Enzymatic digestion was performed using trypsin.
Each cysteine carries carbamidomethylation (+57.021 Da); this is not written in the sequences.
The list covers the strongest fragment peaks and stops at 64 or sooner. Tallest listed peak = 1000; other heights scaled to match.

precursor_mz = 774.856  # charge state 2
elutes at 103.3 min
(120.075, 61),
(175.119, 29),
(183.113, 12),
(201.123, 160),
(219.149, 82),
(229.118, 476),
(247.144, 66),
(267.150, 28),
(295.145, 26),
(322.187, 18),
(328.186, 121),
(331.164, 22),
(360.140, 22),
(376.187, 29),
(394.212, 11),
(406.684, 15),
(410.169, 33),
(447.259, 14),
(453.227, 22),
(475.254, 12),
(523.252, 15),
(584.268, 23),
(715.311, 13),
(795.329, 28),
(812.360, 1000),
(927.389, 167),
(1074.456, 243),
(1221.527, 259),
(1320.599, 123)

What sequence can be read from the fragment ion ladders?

From precursor m/z 774.856 and charge 2+, the neutral mass comes to 1547.697 Da.

From a start of water plus a proton (19.018), the y ions read from the C-terminal end:
y1 175.119: +156.101 = R
y2 322.187: +147.068 = F
y3 453.227: +131.040 = M
y4 584.268: +131.041 = M
y5 715.311: +131.043 = M
y6 812.360: +97.049 = P
y7 927.389: +115.029 = D
y8 1074.456: +147.067 = F
y9 1221.527: +147.071 = F
y10 1320.599: +99.072 = V
From: last y ion; to: whole peptide (MH+); difference: 228.11 = a gap (could be D + L/I, or E + V, or M + P, or N + N, in either order)

b ladder (N-terminus first), start = proton (1.007):
b2 229.118: +228.111 = a gap (could be D + L/I, or E + V, or M + P, in either order)
b3 328.186: +99.068 = V
b4 475.254: +147.068 = F

These steps get as far as (228.111 Da)VFFDPMMMFR, leaving the gaps open.

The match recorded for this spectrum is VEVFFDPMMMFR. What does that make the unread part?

- VE: calculated 228.111, observed 228.111
Peptide mass: 1547.697 Da (calculated).

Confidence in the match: very strong, 99%
Peak annotations: 175.119 -> y1, 322.187 -> y2, 453.227 -> y3, 584.268 -> y4, 715.311 -> y5, 812.360 -> y6, 406.684 -> y6++, 927.389 -> y7, 1074.456 -> y8, 1221.527 -> y9, 1320.599 -> y10, 229.118 -> b2, 328.186 -> b3, 475.254 -> b4, 795.329 -> y6-NH3, 201.123 -> a2, 447.259 -> a4, 219.149 -> internal VF-CO, 247.144 -> internal VF, 267.150 -> internal FF-CO, 295.145 -> internal FF, 360.140 -> internal PMM, 376.187 -> internal EVF, 394.212 -> internal VFF, 410.169 -> internal FFD, 523.252 -> internal EVFF